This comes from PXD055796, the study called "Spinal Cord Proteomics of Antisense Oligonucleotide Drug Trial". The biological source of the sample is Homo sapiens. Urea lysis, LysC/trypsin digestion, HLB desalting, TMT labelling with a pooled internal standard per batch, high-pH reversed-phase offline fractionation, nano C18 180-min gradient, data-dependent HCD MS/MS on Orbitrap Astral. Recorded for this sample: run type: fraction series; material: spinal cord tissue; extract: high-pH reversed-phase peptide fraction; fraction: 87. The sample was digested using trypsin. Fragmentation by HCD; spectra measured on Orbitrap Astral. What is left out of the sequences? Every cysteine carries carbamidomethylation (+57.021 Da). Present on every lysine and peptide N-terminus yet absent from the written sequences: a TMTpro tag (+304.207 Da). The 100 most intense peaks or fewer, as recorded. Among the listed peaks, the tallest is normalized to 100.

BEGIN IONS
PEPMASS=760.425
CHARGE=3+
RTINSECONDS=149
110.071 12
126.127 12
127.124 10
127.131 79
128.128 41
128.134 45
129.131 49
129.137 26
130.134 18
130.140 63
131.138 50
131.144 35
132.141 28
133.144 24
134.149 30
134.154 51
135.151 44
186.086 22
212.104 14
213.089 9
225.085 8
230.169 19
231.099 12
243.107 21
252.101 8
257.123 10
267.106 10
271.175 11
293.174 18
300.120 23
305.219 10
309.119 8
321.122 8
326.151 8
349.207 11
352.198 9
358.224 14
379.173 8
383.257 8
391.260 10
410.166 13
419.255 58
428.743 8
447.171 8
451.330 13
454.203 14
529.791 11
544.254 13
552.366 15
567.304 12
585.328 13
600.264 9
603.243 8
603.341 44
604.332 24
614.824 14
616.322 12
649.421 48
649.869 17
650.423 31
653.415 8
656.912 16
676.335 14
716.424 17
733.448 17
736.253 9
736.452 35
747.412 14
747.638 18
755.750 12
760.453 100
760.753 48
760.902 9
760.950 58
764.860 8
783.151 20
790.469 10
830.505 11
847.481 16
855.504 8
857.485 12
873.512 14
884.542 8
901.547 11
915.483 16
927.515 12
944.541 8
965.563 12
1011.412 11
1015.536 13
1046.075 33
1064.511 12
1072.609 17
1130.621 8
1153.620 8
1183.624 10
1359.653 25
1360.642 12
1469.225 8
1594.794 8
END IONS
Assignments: tag reporter at 126.13, tag reporter at 127.12, tag reporter at 127.13, tag reporter at 128.13, tag reporter at 128.13, tag reporter at 129.13, tag reporter at 129.14, tag reporter at 130.13, tag reporter at 130.14, tag reporter at 131.14, tag reporter at 131.14, tag reporter at 132.14, tag reporter at 133.14, tag reporter at 134.15, tag reporter at 134.15, tag reporter at 135.15, int(QGG) at 243.11, int(AQG) at 257.12, a1 at 391.26, b1 at 419.26, b5-17(2+) at 428.74, y2 at 552.37, y8-17(2+) at 567.30, b3-18 at 585.33, b3 at 603.34, y9(2+) at 604.33, y3 at 649.42, y3 13C at 650.42, b4 at 716.42, y4 at 736.45, y5-17 at 847.48, b5-18 at 855.50, b5 at 873.51, b6-17 at 927.52, b6 at 944.54, y6 at 965.56, b7 at 1072.61
Sequence: NPSLR(+0.98)AQGGQTQSPTK (high)
Elemental formula: C84[13C]14H165N25[15N]4O32; Share of listed intensity explained: 52%; Bonds covered: 10 of 15; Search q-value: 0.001; Neutral mass: 2278.253 Da; Residues whose order the peaks leave open: P2-S3, G8-Q10, T11-Q12, T15-K16